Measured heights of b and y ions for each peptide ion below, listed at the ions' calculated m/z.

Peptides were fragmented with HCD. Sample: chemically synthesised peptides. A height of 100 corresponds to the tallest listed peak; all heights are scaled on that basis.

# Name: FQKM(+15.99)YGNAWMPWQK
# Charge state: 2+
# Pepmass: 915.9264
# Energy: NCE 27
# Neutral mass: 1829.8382
# peak_mz	int	assignment
1555.719	8	y12
1427.624	14	y11
1280.588	17	y10
1273.549	23	b10
1142.509	4	b9
1117.525	15	y9
1060.503	4	y8
956.429	5	b8
946.460	8	y7
885.392	4	b7
875.423	18	y6
842.874	6	b13^2
842.392	3	y13^2
778.363	31	y12^2
771.349	2	b6
714.328	6	b5
689.344	18	y5
558.303	100	y4
551.265	8	b4
461.251	7	y3
404.229	10	b3
276.134	27	b2
275.171	9	y2
147.113	3	y1

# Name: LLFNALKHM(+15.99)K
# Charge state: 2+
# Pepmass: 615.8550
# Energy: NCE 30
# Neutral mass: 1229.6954
# peak_mz	int	assignment
1004.535	71	y8
857.466	51	y7
800.503	2	b7
743.423	22	y6
672.386	27	y5
559.302	76	y4
542.802	4	b9^2
502.771	100	y8^2
488.287	2	b4
431.207	40	y3
429.237	20	y7^2
374.244	4	b3
294.148	24	y2
227.175	87	b2
147.113	18	y1

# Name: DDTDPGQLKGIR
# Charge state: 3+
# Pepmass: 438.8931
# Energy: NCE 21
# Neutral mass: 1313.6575
# peak_mz	int	assignment
868.536	2	y8
600.323	3	y11^2
542.809	47	y10^2
492.285	22	y9^2
473.319	1	y4
447.136	2	b4
434.772	100	y8^2
386.245	3	y7^2
345.224	1	y3
332.109	3	b3
231.061	19	b2

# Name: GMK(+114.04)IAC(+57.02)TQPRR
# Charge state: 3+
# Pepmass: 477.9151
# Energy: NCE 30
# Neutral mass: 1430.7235
# peak_mz	int	assignment
687.858	2	y10^2
622.338	69	y9^2
544.291	2	b4
501.269	100	y8^2
444.727	54	y7^2
431.207	15	b3
428.273	2	y3
409.208	8	y6^2
329.193	1	y5^2
189.069	4	b2
175.119	6	y1

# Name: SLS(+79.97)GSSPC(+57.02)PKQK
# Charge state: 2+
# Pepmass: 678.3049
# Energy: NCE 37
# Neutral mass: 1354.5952
# peak_mz	int	assignment
988.488	49	y9
931.467	19	y8
844.435	38	y7
757.403	87	y6
660.350	16	y5
500.319	100	y4
494.748	5	y9^2
422.721	4	y7^2
403.266	9	y3
379.205	11	y6^2
368.122	8	b3
275.171	26	y2
201.123	4	b2
147.113	16	y1

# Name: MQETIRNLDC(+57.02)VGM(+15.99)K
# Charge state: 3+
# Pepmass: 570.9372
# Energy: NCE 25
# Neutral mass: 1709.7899
# peak_mz	int	assignment
1101.536	1	b9
790.382	43	y13^2
759.382	2	b6
726.353	100	y12^2
725.296	5	y6
661.831	21	y11^2
611.308	4	y10^2
610.269	6	y5
554.766	5	y9^2
551.271	2	b9^2
493.758	1	b8^2
450.238	2	y4
437.216	1	b7^2
389.149	4	b3
380.195	1	b6^2
351.170	4	y3
260.106	25	b2
147.113	2	y1

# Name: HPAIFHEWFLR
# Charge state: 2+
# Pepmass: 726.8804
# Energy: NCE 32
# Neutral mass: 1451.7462
# peak_mz	int	assignment
1315.695	54	y10
1278.642	3	b10
1218.642	68	y9
1147.605	60	y8
1034.521	51	y7
887.452	42	y6
750.393	21	y5
658.351	100	y10^2
621.351	27	y4
609.825	17	y9^2
574.306	14	y8^2
566.309	8	b5
517.764	13	y7^2
509.748	2	b8^2
444.230	14	y6^2
435.271	4	y3
419.240	7	b4
306.156	9	b3
288.203	4	y2
235.119	95	b2
175.119	26	y1

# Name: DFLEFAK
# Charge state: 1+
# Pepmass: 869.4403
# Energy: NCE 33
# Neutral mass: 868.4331
# peak_mz	int	assignment
754.413	11	y6
723.335	3	b6
652.298	10	b5
505.229	61	b4
494.261	31	y4
376.187	79	b3
365.218	75	y3
263.103	100	b2
218.150	33	y2
147.113	24	y1

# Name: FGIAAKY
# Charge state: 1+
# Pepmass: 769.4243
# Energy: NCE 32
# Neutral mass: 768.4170
# peak_mz	int	assignment
622.356	5	y6
588.350	10	b6
565.334	6	y5
460.255	25	b5
452.250	33	y4
389.218	58	b4
381.213	41	y3
318.181	91	b3
310.176	100	y2
205.097	28	b2
182.081	2	y1